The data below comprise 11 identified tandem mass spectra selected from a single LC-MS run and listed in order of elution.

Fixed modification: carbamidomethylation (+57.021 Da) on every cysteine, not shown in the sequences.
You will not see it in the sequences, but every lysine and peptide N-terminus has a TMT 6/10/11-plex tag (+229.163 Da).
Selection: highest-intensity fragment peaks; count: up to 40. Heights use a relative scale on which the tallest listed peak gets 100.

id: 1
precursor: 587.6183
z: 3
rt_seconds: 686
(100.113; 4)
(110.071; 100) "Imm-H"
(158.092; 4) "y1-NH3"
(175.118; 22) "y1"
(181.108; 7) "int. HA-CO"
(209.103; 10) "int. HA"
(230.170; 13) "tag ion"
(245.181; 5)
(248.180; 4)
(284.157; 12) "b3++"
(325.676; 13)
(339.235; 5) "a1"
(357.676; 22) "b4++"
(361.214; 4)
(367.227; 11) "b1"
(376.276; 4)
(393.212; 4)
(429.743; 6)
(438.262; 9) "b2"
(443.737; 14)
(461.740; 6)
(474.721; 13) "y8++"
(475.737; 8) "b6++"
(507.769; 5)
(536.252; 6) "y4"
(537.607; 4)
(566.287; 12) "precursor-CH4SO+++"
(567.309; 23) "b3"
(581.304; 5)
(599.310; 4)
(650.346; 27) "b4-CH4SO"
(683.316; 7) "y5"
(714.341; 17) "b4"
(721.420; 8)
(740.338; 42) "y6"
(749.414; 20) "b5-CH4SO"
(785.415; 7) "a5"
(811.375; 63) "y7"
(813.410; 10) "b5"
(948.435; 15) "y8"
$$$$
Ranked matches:
1. HAEM(+15.99)VHAGFMTER: secure
Modified residues: oxidation on M4 | Matched intensity: 85%

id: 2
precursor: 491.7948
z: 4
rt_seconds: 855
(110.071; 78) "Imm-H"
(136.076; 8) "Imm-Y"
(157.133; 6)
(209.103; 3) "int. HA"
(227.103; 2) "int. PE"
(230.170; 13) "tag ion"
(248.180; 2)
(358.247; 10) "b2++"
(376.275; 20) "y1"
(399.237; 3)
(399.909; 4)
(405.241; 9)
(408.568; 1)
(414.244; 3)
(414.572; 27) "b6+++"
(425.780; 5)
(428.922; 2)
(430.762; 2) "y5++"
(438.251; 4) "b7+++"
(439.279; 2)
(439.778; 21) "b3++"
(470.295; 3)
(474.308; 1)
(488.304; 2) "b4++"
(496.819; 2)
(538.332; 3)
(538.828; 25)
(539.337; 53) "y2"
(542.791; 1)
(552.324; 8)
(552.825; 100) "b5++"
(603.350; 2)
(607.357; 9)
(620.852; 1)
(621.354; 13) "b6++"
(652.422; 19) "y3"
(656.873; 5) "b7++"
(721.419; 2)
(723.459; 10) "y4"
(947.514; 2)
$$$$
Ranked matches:
1. QKYPEHAIYK: secure
Modified residues: only the fixed ones | Matched intensity: 81%

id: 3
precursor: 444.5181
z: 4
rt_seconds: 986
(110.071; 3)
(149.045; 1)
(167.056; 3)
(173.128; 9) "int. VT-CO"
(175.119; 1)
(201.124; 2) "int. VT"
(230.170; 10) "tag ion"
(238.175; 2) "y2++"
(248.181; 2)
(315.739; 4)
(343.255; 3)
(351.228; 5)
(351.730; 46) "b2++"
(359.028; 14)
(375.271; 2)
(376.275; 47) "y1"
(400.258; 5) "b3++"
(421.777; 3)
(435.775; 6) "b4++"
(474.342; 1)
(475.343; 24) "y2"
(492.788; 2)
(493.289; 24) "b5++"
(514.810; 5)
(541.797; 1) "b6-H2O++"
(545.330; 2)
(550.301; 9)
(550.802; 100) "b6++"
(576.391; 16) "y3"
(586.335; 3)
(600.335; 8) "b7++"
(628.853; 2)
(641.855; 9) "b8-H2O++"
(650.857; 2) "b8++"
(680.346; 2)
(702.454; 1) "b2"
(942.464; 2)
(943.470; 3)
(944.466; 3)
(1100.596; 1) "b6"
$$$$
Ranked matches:
1. KDPADDVTVK: secure
Modified residues: only the fixed ones | Matched intensity: 81%

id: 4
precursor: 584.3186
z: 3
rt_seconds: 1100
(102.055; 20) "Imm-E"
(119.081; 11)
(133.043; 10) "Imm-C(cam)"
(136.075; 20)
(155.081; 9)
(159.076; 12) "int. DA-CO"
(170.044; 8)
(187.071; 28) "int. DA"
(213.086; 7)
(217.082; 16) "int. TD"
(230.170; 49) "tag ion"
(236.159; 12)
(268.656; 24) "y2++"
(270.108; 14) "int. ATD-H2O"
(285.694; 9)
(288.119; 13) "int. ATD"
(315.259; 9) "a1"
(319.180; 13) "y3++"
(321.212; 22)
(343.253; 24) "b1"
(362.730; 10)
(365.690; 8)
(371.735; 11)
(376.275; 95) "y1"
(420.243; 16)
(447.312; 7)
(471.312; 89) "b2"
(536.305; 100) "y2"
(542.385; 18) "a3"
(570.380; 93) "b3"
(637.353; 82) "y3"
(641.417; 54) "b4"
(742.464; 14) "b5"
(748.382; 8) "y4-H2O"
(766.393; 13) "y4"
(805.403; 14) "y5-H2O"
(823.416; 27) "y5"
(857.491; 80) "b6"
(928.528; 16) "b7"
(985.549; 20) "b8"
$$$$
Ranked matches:
1. IQVATDAGETCK: secure
Modified residues: only the fixed ones | Matched intensity: 86%

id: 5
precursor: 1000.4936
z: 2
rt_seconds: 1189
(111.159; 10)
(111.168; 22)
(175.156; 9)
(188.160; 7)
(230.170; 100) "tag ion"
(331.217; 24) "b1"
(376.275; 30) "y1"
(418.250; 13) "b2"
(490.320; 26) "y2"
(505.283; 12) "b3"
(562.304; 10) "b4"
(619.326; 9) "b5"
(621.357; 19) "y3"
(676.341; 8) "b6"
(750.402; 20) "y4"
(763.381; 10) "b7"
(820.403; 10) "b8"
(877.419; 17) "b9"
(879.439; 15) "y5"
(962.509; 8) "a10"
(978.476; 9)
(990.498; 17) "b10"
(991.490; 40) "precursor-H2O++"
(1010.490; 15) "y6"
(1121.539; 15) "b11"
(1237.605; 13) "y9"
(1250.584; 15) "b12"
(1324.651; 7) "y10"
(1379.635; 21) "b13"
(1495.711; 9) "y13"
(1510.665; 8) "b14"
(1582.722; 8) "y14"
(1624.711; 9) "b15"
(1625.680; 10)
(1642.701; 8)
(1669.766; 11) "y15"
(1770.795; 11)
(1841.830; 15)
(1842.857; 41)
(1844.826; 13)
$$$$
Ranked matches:
1. TSSGGGSGGLMEEMNK: secure
Modified residues: only the fixed ones | Matched intensity: 77%

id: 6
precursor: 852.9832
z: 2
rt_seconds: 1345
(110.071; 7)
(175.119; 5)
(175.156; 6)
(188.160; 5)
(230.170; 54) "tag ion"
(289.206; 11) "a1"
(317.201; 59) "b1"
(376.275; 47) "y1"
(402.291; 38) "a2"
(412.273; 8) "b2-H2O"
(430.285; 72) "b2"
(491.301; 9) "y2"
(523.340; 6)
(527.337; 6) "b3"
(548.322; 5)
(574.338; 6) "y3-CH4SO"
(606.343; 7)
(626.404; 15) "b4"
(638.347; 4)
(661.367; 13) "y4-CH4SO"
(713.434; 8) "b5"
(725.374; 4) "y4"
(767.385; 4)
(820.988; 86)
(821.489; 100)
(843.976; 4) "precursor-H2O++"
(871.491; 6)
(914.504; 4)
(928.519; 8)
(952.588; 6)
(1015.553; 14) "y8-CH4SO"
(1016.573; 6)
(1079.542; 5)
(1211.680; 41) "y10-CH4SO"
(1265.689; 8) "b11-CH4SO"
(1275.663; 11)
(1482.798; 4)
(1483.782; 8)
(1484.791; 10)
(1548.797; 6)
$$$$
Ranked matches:
1. SIPVSGPISM(+15.99)DK: secure
Modified residues: oxidation on M10 | Matched intensity: 57%

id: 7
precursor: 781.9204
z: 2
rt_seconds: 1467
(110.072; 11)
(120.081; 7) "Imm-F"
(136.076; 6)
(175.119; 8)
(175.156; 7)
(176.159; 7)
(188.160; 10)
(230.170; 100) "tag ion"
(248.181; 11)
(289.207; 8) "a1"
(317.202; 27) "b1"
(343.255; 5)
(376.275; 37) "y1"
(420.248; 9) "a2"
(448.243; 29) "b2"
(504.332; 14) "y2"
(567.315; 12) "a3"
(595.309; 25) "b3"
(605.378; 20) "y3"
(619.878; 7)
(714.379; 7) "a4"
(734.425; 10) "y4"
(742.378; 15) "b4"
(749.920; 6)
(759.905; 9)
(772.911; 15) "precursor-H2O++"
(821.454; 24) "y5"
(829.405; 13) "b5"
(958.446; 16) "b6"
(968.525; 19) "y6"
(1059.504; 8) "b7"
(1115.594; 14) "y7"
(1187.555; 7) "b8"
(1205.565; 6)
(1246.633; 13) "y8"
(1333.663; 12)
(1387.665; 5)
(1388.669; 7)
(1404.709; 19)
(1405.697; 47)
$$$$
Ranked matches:
1. SMFFSETQK: secure
Modified residues: only the fixed ones | Matched intensity: 71%

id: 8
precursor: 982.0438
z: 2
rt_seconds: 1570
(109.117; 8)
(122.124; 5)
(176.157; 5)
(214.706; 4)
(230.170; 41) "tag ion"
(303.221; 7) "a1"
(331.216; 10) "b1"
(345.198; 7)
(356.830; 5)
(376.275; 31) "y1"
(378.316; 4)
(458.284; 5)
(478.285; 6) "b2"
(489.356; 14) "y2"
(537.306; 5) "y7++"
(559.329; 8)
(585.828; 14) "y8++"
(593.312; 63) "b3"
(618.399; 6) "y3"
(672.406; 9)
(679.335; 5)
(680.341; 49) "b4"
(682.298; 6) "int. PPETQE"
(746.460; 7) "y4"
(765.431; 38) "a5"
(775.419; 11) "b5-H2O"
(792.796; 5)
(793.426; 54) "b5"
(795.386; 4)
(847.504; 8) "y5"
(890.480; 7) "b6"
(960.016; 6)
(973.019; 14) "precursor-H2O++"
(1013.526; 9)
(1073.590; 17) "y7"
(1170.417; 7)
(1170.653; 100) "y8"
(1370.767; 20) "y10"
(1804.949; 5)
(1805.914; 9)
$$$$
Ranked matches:
1. TFDSLPPETQELK: secure
Modified residues: only the fixed ones | Matched intensity: 83%

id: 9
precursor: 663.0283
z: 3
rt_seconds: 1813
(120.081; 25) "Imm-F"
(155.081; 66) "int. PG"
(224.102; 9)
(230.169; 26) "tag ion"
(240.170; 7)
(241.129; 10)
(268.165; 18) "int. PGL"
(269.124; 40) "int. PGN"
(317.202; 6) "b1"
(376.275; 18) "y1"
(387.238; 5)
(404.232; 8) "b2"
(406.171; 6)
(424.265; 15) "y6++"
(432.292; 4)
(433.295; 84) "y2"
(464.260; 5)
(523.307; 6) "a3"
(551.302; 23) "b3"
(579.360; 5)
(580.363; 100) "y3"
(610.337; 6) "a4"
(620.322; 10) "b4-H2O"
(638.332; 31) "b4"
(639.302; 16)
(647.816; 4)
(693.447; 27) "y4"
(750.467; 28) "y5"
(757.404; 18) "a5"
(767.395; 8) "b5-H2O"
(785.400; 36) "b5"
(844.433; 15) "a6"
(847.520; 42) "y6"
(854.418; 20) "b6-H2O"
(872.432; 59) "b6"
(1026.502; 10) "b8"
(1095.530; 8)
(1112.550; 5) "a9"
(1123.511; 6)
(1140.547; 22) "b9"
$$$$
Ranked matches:
1. SSFSFSPGNPGLFGK: secure
Modified residues: only the fixed ones | Matched intensity: 90%

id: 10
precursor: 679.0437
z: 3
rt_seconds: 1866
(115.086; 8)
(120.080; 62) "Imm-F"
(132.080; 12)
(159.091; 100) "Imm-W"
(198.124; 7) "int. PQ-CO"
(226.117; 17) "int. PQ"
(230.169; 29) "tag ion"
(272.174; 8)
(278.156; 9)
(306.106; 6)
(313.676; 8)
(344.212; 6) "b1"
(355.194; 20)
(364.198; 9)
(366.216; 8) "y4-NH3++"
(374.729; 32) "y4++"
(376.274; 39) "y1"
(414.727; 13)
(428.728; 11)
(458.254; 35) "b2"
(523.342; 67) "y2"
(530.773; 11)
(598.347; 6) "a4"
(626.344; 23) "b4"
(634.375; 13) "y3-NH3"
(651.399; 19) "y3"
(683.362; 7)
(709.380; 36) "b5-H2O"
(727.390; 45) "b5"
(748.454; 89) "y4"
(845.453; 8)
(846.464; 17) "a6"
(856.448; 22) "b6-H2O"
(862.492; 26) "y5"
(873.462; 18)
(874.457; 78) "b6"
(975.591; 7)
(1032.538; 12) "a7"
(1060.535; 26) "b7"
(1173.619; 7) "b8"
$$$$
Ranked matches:
1. NNPATFWINPQFK: secure
Modified residues: only the fixed ones | Matched intensity: 84%

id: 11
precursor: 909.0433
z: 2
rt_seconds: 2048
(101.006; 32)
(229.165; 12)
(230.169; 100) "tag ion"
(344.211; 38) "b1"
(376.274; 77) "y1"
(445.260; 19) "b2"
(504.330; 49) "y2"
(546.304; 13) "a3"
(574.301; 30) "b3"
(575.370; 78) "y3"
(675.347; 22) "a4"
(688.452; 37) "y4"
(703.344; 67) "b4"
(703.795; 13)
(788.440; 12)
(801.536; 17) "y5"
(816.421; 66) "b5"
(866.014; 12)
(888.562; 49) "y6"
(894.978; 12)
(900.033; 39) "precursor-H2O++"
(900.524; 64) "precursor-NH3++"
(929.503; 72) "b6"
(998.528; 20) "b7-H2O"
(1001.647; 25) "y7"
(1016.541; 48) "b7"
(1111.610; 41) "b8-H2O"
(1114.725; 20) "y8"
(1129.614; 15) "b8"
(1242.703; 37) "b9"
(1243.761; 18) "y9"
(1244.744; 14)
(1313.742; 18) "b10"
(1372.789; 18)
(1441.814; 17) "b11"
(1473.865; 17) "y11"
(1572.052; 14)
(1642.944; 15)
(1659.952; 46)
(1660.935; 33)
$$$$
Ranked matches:
1. NTEELLSLLAQK: secure
Modified residues: only the fixed ones | Matched intensity: 83%

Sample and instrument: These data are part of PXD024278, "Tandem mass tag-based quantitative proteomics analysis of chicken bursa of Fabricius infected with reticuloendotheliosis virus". Sample species: Gallus gallus. Conditions of this sample: strain: specific-pathogen-free chicken; material: bursa of Fabricius; fraction: 8. Proteolytic enzyme: trypsin. Spectra were recorded on Q Exactive Plus using HCD fragmentation.